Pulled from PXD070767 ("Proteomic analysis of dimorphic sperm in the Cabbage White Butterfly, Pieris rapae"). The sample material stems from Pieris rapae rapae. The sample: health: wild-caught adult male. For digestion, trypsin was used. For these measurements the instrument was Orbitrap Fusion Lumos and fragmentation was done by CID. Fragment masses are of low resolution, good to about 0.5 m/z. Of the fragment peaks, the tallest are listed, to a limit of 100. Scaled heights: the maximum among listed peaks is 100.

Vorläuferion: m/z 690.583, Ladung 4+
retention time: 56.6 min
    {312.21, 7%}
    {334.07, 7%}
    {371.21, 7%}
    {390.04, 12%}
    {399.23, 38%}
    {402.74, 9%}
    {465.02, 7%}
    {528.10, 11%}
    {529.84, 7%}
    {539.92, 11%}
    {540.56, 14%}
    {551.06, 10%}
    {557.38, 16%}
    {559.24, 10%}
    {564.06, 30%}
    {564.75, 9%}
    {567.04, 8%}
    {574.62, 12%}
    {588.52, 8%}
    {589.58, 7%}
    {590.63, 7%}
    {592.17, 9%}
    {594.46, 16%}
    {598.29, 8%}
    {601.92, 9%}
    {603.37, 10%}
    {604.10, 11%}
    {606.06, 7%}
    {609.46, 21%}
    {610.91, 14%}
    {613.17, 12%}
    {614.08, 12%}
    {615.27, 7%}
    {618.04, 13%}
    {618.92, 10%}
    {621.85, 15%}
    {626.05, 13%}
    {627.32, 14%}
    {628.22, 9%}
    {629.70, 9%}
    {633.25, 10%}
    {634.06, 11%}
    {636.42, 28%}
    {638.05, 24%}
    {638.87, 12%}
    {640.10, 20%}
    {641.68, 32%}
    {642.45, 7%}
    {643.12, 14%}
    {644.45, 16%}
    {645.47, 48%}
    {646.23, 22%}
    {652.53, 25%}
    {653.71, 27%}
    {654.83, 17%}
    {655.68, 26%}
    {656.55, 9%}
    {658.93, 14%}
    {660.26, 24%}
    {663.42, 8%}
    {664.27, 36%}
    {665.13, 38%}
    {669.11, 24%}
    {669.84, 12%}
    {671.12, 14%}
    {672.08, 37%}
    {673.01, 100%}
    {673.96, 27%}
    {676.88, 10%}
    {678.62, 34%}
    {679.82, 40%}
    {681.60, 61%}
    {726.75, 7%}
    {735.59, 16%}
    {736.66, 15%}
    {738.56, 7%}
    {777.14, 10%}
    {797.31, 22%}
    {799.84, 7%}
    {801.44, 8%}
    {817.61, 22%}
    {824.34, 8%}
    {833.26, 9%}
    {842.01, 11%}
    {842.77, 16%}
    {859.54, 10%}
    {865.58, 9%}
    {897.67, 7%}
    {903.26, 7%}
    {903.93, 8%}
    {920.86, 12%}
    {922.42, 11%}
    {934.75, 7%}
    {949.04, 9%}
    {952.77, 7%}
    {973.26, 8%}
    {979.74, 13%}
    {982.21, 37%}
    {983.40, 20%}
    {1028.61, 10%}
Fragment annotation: 312.21 [y2], 528.10 [y4], 797.31 [y7], 399.23 [y7++], 1028.61 [y18++], 735.59 [b12++], 903.26 [b15++], 982.21 [b17++], 922.42 [y16++ or b16-H2O++]
Matches: {"KEPHVIVLC[Carbamidomethyl]ETYYGDGTPTATN[Deamidated]HR": "moderate"}